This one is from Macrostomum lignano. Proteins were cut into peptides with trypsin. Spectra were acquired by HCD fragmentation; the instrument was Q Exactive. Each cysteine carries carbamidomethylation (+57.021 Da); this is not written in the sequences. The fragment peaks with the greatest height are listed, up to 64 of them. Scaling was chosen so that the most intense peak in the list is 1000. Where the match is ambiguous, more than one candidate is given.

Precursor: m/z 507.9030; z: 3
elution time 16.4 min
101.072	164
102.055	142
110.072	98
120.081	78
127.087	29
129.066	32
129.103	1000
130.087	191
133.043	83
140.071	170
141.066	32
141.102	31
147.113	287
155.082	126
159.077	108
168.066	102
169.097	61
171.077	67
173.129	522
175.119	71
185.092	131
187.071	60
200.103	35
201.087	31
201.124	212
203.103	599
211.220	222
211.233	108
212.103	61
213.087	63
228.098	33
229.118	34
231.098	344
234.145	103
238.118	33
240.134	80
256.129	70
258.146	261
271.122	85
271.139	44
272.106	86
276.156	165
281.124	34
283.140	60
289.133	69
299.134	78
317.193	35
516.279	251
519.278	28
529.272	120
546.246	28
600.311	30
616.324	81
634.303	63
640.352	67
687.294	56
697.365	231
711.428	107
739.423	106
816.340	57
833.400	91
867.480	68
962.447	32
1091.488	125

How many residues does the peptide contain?
It has 13 residues.

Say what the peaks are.
147.11 y1, 276.16 y2, 519.28 y4, 634.30 y5, 833.40 y7, 962.45 y8, 1091.49 y9, 546.25 y9 2+, 231.10 b2, 129.10 y1-H2O, 130.09 y1-NH3, 258.15 y2-H2O, 213.09 b2-H2O, 203.10 a2, 101.07 imm. Q, 102.06 imm. E

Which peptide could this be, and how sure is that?
TETVEEAQDKDEK, probability 0.99

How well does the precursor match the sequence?
Error in ppm: +1.9 (calculated m/z 507.9020).

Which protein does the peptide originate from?
HATPase_c domain-containing protein (A0A1I8IB98), residues 292 to 304 (not unique: other genes encoding it, 4).

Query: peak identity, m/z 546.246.
Ion y9 2+ is the peak at m/z 546.246: the last 9 residues (EEAQDKDEK), charge 2+.

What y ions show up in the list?
y1, y2, y4, y5, y7, y8 and y9.